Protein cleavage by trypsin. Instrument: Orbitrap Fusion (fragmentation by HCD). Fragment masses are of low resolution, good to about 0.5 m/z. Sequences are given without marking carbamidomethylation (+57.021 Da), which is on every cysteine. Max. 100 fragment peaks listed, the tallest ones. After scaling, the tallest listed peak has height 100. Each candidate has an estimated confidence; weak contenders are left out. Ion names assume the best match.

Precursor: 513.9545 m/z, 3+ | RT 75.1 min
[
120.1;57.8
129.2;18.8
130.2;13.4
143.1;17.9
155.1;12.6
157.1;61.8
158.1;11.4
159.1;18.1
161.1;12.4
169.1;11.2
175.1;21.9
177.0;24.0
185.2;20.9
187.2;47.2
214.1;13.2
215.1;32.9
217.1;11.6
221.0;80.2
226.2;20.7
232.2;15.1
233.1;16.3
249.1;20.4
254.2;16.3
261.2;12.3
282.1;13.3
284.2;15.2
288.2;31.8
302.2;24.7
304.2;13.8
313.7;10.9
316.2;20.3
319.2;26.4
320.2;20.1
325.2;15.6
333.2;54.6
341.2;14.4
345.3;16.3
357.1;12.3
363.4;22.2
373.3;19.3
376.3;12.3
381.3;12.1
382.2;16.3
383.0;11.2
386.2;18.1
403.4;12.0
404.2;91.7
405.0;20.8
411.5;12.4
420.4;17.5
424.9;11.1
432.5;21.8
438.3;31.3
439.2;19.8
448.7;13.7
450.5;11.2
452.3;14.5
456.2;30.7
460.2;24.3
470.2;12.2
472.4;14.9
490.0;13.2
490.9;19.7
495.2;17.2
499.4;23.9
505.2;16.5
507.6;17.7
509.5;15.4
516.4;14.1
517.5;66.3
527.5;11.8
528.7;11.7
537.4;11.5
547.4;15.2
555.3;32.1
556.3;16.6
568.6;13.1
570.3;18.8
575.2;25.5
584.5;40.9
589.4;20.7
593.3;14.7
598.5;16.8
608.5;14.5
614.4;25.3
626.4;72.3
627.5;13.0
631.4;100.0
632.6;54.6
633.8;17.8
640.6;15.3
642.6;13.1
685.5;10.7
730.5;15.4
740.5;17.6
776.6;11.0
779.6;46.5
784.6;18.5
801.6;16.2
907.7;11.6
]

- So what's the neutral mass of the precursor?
  That works out to 1538.842 Da: (m/z − 1.00728) × 3.

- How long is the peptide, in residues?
  16 residues.

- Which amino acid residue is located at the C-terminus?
  R, that is, arginine.

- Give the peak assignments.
  157.1 (y1-H2O+ or a2+), 175.1 (y1+), 185.2 (b2+), 232.2 (y2+), 254.2 (a3+), 316.2 (y3-NH3+ or y6++), 333.2 (y3+), 386.2 (y4-H2O+), 404.2 (y4+), 438.3 (b5+), 517.5 (y5+), 614.4 (y6-NH3+), 631.4 (y6+), 632.6 (y6+ isotope), 730.5 (y7+)

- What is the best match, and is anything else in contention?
  - ALPGVSDVAVNLATGR (0.99)